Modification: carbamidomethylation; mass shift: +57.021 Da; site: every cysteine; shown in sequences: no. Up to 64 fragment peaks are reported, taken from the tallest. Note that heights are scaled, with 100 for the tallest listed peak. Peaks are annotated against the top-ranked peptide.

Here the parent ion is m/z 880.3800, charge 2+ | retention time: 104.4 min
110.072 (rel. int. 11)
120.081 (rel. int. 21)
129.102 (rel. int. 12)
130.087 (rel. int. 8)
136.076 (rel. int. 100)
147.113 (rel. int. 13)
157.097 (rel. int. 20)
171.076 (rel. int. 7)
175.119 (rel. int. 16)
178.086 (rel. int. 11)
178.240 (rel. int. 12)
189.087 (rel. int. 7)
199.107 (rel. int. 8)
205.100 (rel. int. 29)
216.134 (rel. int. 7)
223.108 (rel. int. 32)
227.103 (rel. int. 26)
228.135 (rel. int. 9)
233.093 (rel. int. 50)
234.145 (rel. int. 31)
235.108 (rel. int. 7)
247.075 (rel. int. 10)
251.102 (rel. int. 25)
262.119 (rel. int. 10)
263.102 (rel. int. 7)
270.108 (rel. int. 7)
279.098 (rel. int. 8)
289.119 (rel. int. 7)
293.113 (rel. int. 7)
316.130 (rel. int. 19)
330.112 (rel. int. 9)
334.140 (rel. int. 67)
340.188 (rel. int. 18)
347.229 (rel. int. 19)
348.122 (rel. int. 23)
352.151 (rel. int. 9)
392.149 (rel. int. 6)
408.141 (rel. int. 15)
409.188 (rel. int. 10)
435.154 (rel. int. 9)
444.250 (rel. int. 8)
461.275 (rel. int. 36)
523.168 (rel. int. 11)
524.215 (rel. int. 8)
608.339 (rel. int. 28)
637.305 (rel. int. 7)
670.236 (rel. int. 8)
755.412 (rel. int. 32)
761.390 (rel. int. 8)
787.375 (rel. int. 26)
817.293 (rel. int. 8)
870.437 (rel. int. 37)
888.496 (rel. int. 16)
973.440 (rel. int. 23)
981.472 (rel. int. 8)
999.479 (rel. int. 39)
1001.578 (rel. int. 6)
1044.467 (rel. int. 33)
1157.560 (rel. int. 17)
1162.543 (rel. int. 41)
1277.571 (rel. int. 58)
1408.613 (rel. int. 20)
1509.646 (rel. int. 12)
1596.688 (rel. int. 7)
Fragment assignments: 120.081 imm F | 129.102 y1-H2O+ | 130.087 y1-NH3+ | 136.076 imm Y | 147.113 y1+ | 171.076 ST-H2O internal | 189.087 ST internal | 216.134 y2-H2O+ | 223.108 a2+ | 228.135 NL internal | 233.093 b2-H2O+ | 234.145 y2+ | 235.108 DF-CO internal | 247.075 MD internal | 251.102 b2+ | 262.119 FN internal | 263.102 DF internal | 279.098 DY internal | 293.113 YE internal | 330.112 TMD-H2O internal | 334.140 b3-H2O+ | 347.229 y3+ | 348.122 TMD internal | 352.151 b3+ | 392.149 EDF internal | 408.141 DYE internal | 409.188 FFN internal | 435.154 STMD internal | 444.250 y4-NH3+ | 461.275 y4+ | 523.168 DYED internal | 524.215 DFFN internal | 608.339 y5+ | 755.412 y6+ | 870.437 y7+ | 981.472 y8-H2O+ | 999.479 y8+ | 1162.543 y9+ | 1277.571 y10+ | 1408.613 y11+ | 1509.646 y12+ | 1596.688 y13+
Sequence: YSTMDYEDFFNLSK [almost certain, 99%]
Elemental formula: C80H110N16O27S
Calculated mass: 1758.7447 Da
Matched intensity: 72%
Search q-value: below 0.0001
Precursor neutral mass: 1758.745 Da

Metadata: Source species: Moorella thermoacetica ATCC 39073. Conditions of this sample: strain: ATCC 39073. The proteins underwent trypsin digestion. Fragmentation was carried out by HCD, with Orbitrap Fusion Lumos as the instrument.